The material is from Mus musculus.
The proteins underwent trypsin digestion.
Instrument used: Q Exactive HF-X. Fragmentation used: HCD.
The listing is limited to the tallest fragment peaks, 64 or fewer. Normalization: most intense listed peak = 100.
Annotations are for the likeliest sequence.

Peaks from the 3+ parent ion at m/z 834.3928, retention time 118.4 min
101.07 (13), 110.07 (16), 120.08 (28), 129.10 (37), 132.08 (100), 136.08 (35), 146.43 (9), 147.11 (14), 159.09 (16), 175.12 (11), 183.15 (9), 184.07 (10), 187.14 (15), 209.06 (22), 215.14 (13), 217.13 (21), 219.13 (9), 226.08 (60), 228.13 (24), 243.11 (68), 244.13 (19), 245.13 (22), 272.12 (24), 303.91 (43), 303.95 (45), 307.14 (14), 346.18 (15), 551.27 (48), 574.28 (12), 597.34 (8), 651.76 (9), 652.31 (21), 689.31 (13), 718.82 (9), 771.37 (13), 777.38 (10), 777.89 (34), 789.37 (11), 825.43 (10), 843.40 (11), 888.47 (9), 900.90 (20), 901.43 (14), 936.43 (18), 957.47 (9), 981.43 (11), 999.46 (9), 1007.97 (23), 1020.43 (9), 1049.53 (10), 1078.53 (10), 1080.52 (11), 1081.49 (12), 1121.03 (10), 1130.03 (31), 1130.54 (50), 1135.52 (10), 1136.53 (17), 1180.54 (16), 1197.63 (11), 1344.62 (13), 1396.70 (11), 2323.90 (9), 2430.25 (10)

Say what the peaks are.
y(1) = 147.11; y(2) = 307.14; y(4) = 551.27; y(5) = 652.31; y(6) = 789.37; y(7) = 936.43; y(8) = 1049.53; y(13)²⁺ = 843.40; y(14)²⁺ = 900.90; y(16)²⁺ = 1007.97; y(17)²⁺ = 1081.49; y(18)²⁺ = 1130.03; b(2) = 243.11; y(1)-H2O = 129.10; y(16)-NH3²⁺ = 999.46; y(18)-H2O²⁺ = 1121.03; b(2)-NH3 = 226.08; PFT internal = 346.18; PFTLDD internal = 689.31; imm(Q) = 101.07; imm(H) = 110.07; imm(F) = 120.08; imm(Y) = 136.08; y(18)²⁺ isotope = 1130.54

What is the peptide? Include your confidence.
NQPFTLDDVQYMIFHTPFC(+57.02)K (confidence 99%)

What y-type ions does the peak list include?
y1, y2, y4, y5, y6, y7, y8, y13, y14, y16, y17 and y18.